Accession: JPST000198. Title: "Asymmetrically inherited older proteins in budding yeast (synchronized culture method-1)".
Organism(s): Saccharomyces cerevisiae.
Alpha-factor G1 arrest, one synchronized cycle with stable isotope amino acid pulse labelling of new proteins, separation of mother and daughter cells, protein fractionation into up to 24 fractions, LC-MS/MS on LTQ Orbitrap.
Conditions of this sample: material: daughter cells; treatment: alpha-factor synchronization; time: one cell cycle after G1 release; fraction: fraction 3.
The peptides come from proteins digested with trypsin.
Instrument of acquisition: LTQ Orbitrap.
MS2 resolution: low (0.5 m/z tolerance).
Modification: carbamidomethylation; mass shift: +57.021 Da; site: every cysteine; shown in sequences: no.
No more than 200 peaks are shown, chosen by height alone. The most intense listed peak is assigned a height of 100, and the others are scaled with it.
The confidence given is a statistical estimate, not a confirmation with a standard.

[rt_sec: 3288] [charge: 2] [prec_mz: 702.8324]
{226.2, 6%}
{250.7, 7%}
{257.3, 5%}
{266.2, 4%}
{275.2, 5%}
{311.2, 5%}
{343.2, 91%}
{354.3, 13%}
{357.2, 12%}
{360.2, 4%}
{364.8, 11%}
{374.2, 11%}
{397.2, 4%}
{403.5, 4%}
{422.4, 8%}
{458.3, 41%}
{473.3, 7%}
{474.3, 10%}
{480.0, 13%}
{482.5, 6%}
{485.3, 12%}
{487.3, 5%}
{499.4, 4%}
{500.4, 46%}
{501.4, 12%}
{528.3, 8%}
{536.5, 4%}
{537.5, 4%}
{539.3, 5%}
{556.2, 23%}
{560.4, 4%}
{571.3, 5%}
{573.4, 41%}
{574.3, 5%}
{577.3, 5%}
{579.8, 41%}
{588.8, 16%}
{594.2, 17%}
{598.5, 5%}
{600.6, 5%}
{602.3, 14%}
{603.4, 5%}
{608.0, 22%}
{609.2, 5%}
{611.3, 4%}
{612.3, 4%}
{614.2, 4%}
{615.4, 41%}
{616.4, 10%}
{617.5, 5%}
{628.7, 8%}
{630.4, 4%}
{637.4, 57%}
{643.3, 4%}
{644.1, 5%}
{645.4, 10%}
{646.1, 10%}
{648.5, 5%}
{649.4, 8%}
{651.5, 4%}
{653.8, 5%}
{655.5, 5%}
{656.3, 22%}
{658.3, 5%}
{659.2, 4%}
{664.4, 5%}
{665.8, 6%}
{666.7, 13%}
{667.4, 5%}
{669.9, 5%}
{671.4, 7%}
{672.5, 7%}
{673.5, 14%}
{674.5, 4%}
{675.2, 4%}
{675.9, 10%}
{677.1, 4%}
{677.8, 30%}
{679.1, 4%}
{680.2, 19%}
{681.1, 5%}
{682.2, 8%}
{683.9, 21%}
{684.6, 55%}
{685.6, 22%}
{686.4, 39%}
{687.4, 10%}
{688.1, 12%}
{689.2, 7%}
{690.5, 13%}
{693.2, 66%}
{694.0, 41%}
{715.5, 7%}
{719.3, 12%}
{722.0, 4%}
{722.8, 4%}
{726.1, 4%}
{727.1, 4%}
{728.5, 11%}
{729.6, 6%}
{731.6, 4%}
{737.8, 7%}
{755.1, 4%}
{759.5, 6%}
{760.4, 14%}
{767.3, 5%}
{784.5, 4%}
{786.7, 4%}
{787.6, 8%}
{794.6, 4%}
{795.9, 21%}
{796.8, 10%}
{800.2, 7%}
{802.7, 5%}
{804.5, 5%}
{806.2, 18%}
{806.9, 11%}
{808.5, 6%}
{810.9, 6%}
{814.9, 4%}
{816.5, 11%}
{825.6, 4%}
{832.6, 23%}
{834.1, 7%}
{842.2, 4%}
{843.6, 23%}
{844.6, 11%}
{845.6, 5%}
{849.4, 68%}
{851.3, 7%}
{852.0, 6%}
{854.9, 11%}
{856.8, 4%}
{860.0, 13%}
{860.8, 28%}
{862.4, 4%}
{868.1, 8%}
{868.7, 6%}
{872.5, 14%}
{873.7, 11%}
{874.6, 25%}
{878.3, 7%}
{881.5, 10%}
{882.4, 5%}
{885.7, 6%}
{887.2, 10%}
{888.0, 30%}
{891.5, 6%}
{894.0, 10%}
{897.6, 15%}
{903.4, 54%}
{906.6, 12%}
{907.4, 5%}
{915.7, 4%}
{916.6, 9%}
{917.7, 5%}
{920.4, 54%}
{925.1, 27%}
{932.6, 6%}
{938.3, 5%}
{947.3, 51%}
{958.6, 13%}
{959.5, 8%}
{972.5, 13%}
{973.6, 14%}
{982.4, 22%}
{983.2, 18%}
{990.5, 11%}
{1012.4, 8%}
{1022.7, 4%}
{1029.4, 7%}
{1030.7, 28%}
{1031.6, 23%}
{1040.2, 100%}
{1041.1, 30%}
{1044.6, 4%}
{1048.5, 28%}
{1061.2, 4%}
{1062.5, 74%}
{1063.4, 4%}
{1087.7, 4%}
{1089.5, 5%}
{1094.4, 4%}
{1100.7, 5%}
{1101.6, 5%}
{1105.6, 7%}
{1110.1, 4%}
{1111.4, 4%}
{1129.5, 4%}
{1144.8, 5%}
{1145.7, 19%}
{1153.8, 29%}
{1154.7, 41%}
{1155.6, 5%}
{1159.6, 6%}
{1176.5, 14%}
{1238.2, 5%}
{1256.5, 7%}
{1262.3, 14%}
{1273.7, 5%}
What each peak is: 343.2 -> y3 +PAR, 458.3 -> y4 +D, 573.4 -> y5 +D, 686.4 -> y6 +I, 849.4 -> y7 +Y, 920.4 -> y8 +A, 1048.5 -> y9 +Q, 1176.5 -> y10 +Q, 588.8 -> y10(2+), 1273.7 -> y11 +P, 637.4 -> y11(2+), 357.2 -> b3 +MPQ, 485.3 -> b4 +Q, 556.2 -> b5 +A, 719.3 -> b6 +Y, 947.3 -> b8 +ID, 1062.5 -> b9 +D, 539.3 -> b5-NH3, 574.3 -> y5 M+1, 687.4 -> y6 M+1, 1063.4 -> b9 M+1
Ranked matches:
  MPQQAYIDDPAR - 0.99
Calculated mass: 1403.6503 Da | Mass error: -0.1 ppm | Bonds covered: 9 of 11 | Species: Saccharomyces cerevisiae | Neutral mass: 1403.650 Da | Stretches of unproven order: P10-R12